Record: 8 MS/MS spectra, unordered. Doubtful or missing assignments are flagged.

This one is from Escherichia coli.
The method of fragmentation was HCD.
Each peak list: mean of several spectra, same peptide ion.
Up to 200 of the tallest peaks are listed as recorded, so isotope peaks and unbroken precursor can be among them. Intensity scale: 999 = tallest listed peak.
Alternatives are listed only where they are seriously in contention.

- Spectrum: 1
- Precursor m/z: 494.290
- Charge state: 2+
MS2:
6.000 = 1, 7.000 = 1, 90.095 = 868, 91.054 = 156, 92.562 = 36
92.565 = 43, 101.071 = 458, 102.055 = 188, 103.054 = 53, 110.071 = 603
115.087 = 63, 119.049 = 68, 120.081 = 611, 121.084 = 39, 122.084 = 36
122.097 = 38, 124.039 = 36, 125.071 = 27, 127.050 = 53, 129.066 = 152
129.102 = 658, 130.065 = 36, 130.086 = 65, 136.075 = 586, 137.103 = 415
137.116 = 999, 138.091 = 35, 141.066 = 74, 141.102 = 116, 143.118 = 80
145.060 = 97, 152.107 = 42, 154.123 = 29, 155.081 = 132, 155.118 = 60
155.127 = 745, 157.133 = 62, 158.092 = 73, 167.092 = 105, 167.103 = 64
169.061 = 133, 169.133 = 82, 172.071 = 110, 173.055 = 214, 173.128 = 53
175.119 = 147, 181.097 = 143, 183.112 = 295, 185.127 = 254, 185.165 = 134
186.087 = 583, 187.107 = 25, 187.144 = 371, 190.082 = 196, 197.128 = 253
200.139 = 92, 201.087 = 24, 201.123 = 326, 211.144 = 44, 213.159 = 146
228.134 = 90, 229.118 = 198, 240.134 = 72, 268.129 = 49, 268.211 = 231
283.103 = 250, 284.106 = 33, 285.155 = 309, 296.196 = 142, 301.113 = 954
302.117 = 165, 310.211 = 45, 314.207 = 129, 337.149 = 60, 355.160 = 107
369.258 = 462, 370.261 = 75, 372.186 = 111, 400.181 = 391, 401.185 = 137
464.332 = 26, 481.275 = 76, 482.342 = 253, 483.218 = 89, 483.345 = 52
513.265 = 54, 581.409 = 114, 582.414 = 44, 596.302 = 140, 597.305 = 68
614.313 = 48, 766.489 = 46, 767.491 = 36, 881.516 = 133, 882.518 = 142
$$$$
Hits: {"IN[Deamidated]GQVITIK[Deamidated]": "75%", "INGQ[Deamidated]VITIK[Deamidated]": "10%"}
Same sequence; the site is what is uncertain.
What each peak is (top candidate):
| m/z | ion |
|---|---|
| 101.071 | imm(Q) |
| 201.123 | a2 |
| 229.118 | b2 |
| 130.086 | y1-H2O |
| 513.265 | b5 |
| 268.129 | b3-H2O |

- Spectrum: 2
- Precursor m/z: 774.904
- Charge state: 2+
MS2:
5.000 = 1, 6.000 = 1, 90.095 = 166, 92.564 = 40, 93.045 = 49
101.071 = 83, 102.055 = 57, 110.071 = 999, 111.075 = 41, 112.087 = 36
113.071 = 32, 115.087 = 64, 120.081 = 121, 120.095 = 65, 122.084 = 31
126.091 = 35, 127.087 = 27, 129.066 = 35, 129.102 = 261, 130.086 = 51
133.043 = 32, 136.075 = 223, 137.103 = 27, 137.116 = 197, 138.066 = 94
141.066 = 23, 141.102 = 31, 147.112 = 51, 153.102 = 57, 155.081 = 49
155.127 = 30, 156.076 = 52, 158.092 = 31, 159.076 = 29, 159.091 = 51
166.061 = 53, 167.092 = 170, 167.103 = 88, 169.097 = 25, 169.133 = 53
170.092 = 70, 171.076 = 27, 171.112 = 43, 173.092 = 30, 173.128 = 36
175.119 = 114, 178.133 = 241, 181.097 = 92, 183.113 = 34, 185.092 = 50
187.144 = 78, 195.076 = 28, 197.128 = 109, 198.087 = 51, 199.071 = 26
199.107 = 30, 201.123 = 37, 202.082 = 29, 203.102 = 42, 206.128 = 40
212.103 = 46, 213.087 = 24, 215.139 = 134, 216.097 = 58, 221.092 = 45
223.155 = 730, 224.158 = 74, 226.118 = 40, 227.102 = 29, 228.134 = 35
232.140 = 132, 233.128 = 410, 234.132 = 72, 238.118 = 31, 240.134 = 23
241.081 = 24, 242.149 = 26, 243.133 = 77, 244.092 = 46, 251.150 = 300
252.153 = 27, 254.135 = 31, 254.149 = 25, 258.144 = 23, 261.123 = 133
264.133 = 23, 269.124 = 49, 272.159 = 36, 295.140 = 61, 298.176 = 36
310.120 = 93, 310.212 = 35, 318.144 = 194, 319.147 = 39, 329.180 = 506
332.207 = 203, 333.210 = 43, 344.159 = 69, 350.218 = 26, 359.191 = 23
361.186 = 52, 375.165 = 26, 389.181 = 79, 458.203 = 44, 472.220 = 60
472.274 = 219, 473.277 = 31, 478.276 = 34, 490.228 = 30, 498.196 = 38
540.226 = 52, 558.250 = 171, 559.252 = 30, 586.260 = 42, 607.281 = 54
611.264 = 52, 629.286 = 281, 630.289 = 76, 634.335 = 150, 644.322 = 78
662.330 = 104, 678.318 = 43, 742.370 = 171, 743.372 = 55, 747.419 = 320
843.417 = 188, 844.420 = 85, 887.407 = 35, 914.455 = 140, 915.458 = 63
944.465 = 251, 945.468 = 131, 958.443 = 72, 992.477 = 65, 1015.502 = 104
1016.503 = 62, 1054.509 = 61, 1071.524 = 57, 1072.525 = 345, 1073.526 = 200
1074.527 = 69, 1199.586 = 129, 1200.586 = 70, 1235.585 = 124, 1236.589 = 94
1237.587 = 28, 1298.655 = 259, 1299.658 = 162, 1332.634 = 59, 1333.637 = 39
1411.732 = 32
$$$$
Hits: {"HIVGAIANEGDISSR[Label:13C(6)15N(4)]": "99%"}
What each peak is:
| m/z | ion |
|---|---|
| 110.071 | imm(H) |
| 223.155 | a2 |
| 251.150 | b2 |
| 1298.655 | y13 |
| 472.274 | y4 |
| 332.207 | b3-H2O |
| 1299.658 | y13 13C |
| 1199.586 | y12 |
| 644.322 | y6 |
| 224.158 | a2 13C |
| 958.443 | y9 |
| 1200.586 | y12 13C |
| 1054.509 | y10-NH3 |
| 1071.524 | y10 |
| 102.055 | imm(E) |
| 333.210 | b3-H2O 13C |
| 111.075 | imm(H) 13C |
| 272.159 | y2 |
| 887.407 | y8 |
| 228.134 | internal VGA |
| 478.276 | b5 |
| 1411.732 | y14 |
| 473.277 | y4 13C |
| 252.153 | b2 13C |
| 242.149 | internal GAI |
| 350.218 | b3 |
| 254.149 | y2-H2O |
| 359.191 | y3 |

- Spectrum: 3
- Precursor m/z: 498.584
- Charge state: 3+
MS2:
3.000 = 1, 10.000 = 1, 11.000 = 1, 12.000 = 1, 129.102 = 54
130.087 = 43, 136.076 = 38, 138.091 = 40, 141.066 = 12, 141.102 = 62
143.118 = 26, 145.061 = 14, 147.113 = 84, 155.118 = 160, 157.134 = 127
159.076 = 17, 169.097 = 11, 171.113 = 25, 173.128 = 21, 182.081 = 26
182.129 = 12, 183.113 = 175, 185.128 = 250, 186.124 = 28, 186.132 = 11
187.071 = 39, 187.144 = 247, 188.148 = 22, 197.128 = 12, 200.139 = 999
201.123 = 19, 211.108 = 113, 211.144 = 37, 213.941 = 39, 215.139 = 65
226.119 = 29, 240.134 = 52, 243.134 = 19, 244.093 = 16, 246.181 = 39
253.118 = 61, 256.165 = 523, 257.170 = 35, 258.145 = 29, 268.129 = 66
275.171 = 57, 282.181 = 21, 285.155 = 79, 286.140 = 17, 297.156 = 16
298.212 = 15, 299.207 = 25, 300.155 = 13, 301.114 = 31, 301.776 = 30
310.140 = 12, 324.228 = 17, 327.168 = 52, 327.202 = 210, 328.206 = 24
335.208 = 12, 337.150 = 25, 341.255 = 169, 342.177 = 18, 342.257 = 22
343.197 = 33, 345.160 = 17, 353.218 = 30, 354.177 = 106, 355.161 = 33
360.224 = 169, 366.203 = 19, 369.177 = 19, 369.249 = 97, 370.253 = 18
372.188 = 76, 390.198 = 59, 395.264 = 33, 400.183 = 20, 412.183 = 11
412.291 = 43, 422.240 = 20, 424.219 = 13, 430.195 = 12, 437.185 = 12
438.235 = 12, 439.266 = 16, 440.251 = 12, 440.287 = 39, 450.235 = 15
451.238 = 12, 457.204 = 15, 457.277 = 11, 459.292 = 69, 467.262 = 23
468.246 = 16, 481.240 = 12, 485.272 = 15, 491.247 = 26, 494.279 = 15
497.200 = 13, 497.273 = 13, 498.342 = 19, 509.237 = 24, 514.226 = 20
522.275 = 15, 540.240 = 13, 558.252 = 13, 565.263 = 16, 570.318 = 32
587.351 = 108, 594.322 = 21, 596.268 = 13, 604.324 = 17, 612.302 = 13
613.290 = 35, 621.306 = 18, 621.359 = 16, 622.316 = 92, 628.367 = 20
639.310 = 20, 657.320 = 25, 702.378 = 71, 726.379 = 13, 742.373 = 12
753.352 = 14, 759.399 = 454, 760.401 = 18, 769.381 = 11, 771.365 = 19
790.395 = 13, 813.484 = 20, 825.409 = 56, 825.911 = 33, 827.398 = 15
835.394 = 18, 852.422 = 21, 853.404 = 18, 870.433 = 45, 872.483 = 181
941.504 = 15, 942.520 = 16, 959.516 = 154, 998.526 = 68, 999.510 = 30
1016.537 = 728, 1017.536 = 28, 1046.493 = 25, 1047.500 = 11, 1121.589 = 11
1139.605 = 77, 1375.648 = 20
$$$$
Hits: {"VANLGS[Phospho]LGDQVNVK": "99%"}
What each peak is:
| m/z | ion |
|---|---|
| 759.399 | y7 |
| 872.483 | y8 |
| 360.224 | y3 |
| 587.351 | y5 |
| 147.113 | y1 |
| 285.155 | b3 |
| 702.378 | y6 |
| 459.292 | y4 |
| 998.526 | y10-H3PO4 |
| 268.129 | b3-NH3 |
| 129.102 | y1-H2O |
| 130.087 | y1-NH3 |
| 246.181 | y2 |
| 343.197 | y3-NH3 |
| 570.318 | y5-NH3 |
| 143.118 | a2 |
| 171.113 | b2 |
| 760.401 | y7 13C |
| 942.520 | y9-H3PO4 13C |
| 941.504 | y9-H3PO4 |
| 540.240 | y10-NH3++ |
| 438.235 | b5-NH3 |
| 742.373 | y7-NH3 |

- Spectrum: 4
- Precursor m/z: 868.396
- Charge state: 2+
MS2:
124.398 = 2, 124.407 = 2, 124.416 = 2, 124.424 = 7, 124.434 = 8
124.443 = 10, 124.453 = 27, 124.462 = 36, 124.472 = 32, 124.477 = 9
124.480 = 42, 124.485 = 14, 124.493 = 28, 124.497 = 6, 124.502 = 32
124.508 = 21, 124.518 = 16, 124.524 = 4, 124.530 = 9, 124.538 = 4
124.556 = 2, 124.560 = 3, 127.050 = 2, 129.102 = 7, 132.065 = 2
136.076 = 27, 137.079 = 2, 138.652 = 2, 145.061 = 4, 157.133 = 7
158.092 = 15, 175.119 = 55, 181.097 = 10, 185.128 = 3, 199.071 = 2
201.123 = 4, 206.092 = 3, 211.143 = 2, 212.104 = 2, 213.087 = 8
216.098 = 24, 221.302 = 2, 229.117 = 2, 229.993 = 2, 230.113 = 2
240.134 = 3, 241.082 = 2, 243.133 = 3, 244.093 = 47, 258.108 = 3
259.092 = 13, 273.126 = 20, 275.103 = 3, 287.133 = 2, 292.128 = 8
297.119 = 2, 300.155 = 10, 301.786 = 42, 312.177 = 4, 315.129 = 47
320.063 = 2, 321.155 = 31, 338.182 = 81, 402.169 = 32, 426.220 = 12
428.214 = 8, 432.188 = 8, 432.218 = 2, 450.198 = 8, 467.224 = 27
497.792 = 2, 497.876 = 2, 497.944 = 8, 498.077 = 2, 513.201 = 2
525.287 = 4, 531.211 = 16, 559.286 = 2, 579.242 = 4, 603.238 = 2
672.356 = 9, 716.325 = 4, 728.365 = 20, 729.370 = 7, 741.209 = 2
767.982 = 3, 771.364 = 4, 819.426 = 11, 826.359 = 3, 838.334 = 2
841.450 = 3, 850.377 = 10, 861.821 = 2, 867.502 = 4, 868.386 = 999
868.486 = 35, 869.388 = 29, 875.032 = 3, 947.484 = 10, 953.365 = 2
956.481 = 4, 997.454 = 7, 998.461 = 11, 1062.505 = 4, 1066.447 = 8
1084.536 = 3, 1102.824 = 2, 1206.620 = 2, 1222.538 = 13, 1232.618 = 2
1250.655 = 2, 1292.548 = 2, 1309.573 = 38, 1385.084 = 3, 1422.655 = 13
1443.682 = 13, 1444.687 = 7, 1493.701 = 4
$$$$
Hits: {"[Propionyl]-DAALSC[Carbamidomethyl]DQFFVNHR": "99%"}
What each peak is:
| m/z | ion |
|---|---|
| 868.386 | p++ |
| 175.119 | y1 |
| 1309.573 | y10 |
| 158.092 | y1-NH3 |
| 1422.655 | y11 |
| 1222.538 | y9 |
| 426.220 | y3 |
| 819.426 | y6 |
| 947.484 | y7 |
| 672.356 | y5 |
| 1493.701 | y12 |
| 312.177 | y2 |
| 1062.505 | y8 |
| 525.287 | y4 |
| 1292.548 | b11-H2O |

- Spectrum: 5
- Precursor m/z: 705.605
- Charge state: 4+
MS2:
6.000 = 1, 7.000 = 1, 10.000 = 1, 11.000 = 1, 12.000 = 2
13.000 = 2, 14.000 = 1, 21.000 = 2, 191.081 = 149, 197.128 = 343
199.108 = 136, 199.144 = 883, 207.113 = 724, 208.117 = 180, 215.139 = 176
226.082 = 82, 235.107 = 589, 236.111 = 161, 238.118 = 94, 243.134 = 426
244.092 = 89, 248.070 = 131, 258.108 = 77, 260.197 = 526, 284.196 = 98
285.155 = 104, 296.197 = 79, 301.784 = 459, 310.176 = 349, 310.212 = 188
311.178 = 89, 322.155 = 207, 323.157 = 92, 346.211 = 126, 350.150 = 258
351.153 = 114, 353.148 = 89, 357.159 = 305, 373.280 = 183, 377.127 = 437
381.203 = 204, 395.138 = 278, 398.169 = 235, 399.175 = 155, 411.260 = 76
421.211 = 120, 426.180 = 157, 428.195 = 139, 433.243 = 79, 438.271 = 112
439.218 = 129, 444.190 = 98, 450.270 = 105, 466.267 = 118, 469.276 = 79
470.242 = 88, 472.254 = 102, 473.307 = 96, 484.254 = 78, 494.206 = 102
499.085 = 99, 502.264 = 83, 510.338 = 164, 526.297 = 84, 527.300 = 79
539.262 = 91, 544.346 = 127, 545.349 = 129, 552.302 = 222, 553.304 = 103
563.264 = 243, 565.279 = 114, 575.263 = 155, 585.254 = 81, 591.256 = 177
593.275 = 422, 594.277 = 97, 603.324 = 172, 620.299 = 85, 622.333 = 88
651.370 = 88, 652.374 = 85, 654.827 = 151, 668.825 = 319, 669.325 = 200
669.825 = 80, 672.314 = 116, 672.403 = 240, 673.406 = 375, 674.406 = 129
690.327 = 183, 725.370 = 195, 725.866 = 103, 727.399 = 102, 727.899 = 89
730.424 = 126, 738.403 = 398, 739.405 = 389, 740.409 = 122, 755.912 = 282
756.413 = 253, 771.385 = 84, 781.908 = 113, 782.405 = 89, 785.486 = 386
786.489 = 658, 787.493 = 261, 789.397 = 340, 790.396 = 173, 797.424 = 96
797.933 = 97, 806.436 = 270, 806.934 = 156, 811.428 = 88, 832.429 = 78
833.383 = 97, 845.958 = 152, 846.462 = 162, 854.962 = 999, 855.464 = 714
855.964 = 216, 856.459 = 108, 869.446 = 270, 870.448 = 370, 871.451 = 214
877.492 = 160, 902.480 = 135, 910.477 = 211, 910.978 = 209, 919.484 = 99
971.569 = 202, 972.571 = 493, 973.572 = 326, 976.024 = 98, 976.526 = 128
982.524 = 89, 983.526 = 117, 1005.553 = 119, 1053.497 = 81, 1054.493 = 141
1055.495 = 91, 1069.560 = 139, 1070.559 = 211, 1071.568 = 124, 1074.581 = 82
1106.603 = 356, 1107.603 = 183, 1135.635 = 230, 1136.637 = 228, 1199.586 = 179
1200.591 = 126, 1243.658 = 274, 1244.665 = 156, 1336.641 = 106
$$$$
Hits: {"VVFSC[Carbamidomethyl]PVLEPT[Phospho]GPLHTQFGYHIIK": "85%", "VVFS[Phospho]C[Carbamidomethyl]PVLEPTGPLHTQFGYHIIK": "15%"}
Same sequence; the site is what is uncertain.
What each peak is (top candidate):
| m/z | ion |
|---|---|
| 199.144 | b2 |
| 260.197 | y2 |
| 377.127 | internal FSC[Carbamidomethyl]-H2O |
| 593.275 | b5 |
| 673.406 | y5 |
| 1106.603 | y9 |
| 789.397 | b7 |
| 357.159 | internal C[Carbamidomethyl]PV |
| 755.912 | y13++ |
| 395.138 | internal FSC[Carbamidomethyl] |
| 1243.658 | y10 |
| 756.413 | y13++ 13C |
| 910.477 | y16-H3PO4++ |
| 910.978 | y16-H3PO4++ 13C |
| 310.212 | internal PVL |
| 373.280 | y3 |
| 1107.603 | y9 13C |
| 690.327 | b6 |
| 790.396 | b7 13C |
| 510.338 | y4 |
| 846.462 | y15-H3PO4++ 13C |
| 877.492 | y7 |
| 1244.665 | y10 13C |
| 575.263 | b5-H2O |
| 845.958 | y15-H3PO4++ |
| 902.480 | b8 |
| 674.406 | y5 13C |
| 346.211 | b3 |
| 730.424 | y6 |
| 1005.553 | y8 |
| 672.314 | b6-H2O |
| 565.279 | a5 |
| 494.206 | internal VFSC[Carbamidomethyl] |
| 727.399 | y12++ |
| 444.190 | internal SC[Carbamidomethyl]PV |
| 594.277 | b5 13C |
| 797.933 | y14-H3PO4++ 13C |
| 797.424 | y14-H3PO4++ |
| 727.899 | y12++ 13C |
| 622.333 | y10++ |
| 470.242 | internal C[Carbamidomethyl]PVL |
| 771.385 | b7-H2O |
| 433.243 | b4 |
| 527.300 | internal YHII |

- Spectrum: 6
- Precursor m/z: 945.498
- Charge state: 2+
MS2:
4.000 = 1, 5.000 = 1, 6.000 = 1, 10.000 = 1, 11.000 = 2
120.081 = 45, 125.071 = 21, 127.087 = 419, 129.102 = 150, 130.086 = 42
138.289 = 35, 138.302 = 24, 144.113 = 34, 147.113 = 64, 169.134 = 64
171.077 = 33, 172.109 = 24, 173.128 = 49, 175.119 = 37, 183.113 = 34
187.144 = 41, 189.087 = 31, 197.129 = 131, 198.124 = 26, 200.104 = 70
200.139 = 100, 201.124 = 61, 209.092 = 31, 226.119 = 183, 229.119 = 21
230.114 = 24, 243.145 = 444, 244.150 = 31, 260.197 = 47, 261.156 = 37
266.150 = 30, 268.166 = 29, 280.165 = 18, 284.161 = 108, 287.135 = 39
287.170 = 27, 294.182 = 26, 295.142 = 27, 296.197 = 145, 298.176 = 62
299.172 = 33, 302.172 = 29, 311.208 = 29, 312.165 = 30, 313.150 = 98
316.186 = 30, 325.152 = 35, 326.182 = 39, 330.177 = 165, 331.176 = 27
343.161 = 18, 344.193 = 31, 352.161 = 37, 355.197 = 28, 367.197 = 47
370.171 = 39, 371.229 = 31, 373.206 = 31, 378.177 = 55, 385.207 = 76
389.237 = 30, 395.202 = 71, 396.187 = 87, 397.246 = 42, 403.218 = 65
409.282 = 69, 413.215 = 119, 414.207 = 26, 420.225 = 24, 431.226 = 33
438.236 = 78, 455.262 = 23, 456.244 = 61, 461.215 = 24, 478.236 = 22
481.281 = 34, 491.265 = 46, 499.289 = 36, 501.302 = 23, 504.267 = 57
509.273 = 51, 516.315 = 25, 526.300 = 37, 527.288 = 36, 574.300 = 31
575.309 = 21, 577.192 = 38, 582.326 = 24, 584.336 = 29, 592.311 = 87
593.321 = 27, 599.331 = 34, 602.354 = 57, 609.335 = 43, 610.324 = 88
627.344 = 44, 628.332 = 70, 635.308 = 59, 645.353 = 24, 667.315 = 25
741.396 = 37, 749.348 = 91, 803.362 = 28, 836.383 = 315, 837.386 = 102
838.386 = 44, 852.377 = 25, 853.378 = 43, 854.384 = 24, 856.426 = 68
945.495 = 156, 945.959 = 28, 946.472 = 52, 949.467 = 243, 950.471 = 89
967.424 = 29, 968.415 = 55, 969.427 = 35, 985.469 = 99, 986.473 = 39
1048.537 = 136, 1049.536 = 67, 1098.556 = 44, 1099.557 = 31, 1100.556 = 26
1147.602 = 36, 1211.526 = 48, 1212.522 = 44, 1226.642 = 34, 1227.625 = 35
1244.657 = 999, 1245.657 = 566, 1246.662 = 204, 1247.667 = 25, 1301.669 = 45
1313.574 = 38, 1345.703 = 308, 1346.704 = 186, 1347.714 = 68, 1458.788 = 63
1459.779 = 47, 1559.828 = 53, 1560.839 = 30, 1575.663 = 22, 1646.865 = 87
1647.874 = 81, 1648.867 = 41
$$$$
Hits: {"AK[Carboxy]STLTPVVISNMDEIK": "99%"}
What each peak is:
| m/z | ion |
|---|---|
| 1244.657 | y11 |
| 1245.657 | y11 13C |
| 836.383 | y7 |
| 1345.703 | y12 |
| 949.467 | y8 |
| 1246.662 | y11 13C2 |
| 1346.704 | y12 13C |
| 226.119 | b2-H2O |
| 945.495 | p++ |
| 129.102 | y1-H2O |
| 296.197 | internal PVV |
| 1048.537 | y9 |
| 197.129 | internal PV |
| 284.161 | internal STL-H2O |
| 837.386 | y7 13C |
| 313.150 | b3-H2O |
| 749.348 | y6 |
| 950.471 | y8 13C |
| 1646.865 | y15 |
| 1647.874 | y15 13C |
| 409.282 | internal PVVI |
| 1347.714 | y12 13C2 |
| 1049.536 | y9 13C |
| 403.218 | internal STLT |
| 147.113 | y1 |
| 169.134 | internal PV-CO |
| 1458.788 | y13 |
| 298.176 | internal TPV |
| 201.124 | internal IS |
| 635.308 | y5 |
| 504.267 | y4 |
| 1559.828 | y14 |
| 173.128 | internal IS-CO |
| 1459.779 | y13 13C |
| 260.197 | y2 |
| 838.386 | y7 13C2 |
| 130.086 | y1-NH3 |
| 397.246 | internal TPVV |
| 1648.867 | y15 13C2 |
| 1147.602 | y10 |
| 527.288 | b5-H2O |
| 1227.625 | y11-NH3 |
| 183.113 | internal IS-H2O |
| 1226.642 | y11-H2O |
| 171.077 | internal ST-H2O |
| 574.300 | y10++ |
| 189.087 | internal ST |
| 371.229 | y3-H2O |
| 389.237 | y3 |
| 316.186 | internal TLT |
| 1560.839 | y14 13C |
| 302.172 | internal STL |
| 1247.667 | y11 13C3 |
| 280.165 | internal TPV-H2O |

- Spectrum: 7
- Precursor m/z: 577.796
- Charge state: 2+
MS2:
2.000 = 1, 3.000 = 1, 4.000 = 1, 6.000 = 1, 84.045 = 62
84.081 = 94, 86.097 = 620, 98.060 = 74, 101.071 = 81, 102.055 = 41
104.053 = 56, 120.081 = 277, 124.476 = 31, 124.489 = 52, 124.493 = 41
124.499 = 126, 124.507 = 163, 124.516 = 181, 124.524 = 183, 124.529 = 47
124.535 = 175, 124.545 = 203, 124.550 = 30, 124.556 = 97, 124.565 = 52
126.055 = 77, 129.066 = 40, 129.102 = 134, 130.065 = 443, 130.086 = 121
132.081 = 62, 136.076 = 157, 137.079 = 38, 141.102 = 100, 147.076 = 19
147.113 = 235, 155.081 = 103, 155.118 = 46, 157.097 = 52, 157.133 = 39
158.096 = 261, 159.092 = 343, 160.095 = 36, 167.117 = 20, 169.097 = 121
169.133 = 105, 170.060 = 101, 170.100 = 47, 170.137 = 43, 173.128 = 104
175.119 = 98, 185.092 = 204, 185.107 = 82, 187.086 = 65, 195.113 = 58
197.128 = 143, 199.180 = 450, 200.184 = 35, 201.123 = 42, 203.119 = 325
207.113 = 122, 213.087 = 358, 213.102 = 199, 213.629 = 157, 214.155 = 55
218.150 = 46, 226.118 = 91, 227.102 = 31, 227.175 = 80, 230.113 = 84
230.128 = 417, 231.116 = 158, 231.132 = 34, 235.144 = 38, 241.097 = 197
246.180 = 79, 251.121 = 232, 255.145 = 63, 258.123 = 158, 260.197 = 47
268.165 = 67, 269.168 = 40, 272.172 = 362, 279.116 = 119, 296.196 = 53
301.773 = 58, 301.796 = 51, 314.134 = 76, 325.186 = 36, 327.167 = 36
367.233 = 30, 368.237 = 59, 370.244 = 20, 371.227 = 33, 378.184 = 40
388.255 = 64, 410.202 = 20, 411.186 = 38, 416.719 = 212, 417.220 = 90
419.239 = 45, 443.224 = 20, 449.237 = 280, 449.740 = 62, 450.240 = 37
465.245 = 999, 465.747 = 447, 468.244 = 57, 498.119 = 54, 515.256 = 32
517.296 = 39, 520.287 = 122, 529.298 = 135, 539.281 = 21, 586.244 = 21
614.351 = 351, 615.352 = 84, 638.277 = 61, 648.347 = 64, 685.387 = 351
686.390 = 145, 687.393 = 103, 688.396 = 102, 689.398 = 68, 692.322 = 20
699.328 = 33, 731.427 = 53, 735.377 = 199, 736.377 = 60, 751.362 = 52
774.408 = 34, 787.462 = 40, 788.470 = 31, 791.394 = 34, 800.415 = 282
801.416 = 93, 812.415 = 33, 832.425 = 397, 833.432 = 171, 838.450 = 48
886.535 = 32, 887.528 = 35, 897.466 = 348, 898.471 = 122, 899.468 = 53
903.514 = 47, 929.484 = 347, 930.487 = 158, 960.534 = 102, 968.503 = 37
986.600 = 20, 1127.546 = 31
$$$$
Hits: {"WAPDAPEQLK": "99%"}
What each peak is:
| m/z | ion |
|---|---|
| 86.097 | imm(L/I) |
| 230.128 | a2 |
| 614.351 | y5 |
| 685.387 | y6 |
| 897.466 | y8 |
| 159.092 | imm(W) |
| 800.415 | y7 |
| 449.237 | y8++ |
| 147.113 | y1 |
| 258.123 | b2 |
| 686.390 | y6 13C |
| 129.102 | y1-H2O |
| 898.471 | y8 13C |
| 130.086 | y1-NH3 |
| 687.393 | y6 13C2 |
| 84.081 | imm(K-NH3) |
| 801.416 | y7 13C |
| 615.352 | y5 13C |
| 101.071 | imm(Q) |
| 388.255 | y3 |
| 84.045 | imm(E-H2O) |
| 449.740 | y8++ 13C |
| 638.277 | internal PDAPEQ |
| 468.244 | internal PEQL |
| 899.468 | y8 13C2 |
| 260.197 | y2 |
| 102.055 | imm(E) |
| 517.296 | y4 |
| 968.503 | y9 |
| 450.240 | y8++ 13C2 |
| 160.095 | imm(W) 13C |
| 231.132 | a2 13C |
| 371.227 | y3-NH3 |
| 370.244 | y3-H2O |

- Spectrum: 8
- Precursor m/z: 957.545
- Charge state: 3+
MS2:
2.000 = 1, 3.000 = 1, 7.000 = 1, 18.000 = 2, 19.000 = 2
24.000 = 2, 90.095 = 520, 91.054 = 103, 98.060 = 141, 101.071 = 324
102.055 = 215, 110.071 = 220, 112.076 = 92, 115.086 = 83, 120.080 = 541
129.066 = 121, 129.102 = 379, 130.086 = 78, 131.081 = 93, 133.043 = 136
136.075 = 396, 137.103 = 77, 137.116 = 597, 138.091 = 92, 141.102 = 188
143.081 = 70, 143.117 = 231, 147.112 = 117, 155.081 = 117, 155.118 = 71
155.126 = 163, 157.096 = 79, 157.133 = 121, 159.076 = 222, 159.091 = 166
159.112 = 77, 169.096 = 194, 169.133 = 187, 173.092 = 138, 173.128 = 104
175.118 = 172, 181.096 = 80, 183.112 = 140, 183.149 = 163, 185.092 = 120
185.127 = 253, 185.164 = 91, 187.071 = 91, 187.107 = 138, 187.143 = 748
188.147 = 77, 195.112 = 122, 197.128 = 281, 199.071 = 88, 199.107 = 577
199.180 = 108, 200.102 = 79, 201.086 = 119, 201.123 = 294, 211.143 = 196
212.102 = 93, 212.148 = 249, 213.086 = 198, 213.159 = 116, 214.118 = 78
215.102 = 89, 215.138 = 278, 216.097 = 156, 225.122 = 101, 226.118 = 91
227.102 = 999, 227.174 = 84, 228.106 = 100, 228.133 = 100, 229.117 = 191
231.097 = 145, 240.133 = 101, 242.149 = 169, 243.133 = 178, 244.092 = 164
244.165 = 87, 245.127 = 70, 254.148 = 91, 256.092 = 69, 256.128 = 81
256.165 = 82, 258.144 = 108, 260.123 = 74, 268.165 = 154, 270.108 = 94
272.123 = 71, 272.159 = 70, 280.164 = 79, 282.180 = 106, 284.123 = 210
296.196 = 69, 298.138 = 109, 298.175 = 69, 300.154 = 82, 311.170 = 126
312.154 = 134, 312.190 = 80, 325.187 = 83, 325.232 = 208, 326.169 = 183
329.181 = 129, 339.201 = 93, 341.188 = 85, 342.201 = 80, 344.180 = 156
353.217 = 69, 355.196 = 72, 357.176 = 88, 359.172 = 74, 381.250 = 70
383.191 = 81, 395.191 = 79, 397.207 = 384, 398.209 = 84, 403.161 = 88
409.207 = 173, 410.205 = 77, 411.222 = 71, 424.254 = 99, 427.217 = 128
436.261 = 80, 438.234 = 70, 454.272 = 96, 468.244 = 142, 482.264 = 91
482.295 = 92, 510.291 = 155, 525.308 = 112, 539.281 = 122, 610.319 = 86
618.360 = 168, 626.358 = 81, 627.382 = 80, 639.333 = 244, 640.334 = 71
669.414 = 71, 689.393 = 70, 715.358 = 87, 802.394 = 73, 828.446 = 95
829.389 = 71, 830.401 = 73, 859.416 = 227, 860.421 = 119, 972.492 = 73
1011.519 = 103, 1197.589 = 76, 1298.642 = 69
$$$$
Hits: {"TLPELSVAALTKIVK[Label:13C(6)15N(2)]TWQEQTAELGK[Label:13C(6)15N(2)]": "85%"}
What each peak is:
| m/z | ion |
|---|---|
| 187.143 | a2 |
| 137.116 | y1-H2O |
| 101.071 | imm(Q) |
| 197.128 | b2-H2O |
| 215.138 | b2 |
| 212.148 | y2 |
| 102.055 | imm(E) |
| 325.232 | y3 |
| 159.091 | imm(W) |
| 155.126 | y1 |
| 525.308 | y5 |
| 1011.519 | y9 |
| 454.272 | y4 |
| 626.358 | y6 |
| 312.190 | b3 |
| 436.261 | y4-H2O |
| 188.147 | a2 13C |
| 1197.589 | y10 |
| 1298.642 | y11 |